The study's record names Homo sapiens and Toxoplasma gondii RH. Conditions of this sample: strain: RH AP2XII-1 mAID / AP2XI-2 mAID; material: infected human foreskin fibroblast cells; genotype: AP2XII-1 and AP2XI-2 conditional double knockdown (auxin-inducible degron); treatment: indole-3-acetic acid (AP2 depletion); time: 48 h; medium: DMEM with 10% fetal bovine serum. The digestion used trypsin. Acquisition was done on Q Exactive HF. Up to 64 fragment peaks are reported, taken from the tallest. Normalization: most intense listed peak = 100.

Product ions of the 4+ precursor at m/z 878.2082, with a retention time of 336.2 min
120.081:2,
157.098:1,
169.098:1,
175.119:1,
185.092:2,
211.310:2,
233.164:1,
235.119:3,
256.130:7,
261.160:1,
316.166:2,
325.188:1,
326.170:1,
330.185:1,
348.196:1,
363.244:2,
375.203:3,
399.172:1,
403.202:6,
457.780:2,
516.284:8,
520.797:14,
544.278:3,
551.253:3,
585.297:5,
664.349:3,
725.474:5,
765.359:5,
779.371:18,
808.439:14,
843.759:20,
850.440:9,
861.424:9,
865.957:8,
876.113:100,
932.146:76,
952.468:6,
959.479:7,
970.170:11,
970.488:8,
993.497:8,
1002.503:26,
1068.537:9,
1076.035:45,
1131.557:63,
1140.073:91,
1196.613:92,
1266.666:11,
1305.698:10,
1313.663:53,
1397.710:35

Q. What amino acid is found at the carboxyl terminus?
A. The residue is arginine (R).

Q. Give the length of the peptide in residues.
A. Residues: 32.

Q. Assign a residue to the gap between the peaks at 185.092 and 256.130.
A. The gap is 71.038, which matches alanine (A), residue mass 71.037.

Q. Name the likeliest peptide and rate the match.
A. SPAFLSLPAPHIQFSADDLSLFDAEDRLPLAR
Reliability: near certain, 99%
Close rivals: n/a

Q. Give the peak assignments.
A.
immonium F 120.081
a2 157.098
int(PA) 169.098
y1 175.119
b2 185.092
int(FL-CO) 233.164
int(PH) 235.119
b3 256.130
int(FL) 261.160
int(PAF) 316.166
y6^2 363.244
a4 375.203
b4 403.202
b5 516.284
y9^2 520.797
b6-H2O 585.297
y6 725.474
y14^2 808.439
y22^3 843.759
y15^2 865.957
y23^3 876.113
y25^3 932.146
y18-H2O^2 993.497
y18^2 1002.503
y19^2 1076.035
y20-NH3^2 1131.557
y20^2 1140.073
y21^2 1196.613
y23^2 1313.663
y25^2 1397.710

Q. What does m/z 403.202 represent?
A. m/z 403.202 is due to b4, that is, the first 4 residues (SPAF), charge 1+.

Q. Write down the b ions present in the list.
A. b2, b3, b4 and b5.

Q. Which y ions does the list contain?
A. y1, y6, y9, y14, y15, y18, y19, y20, y21, y22, y23 and y25.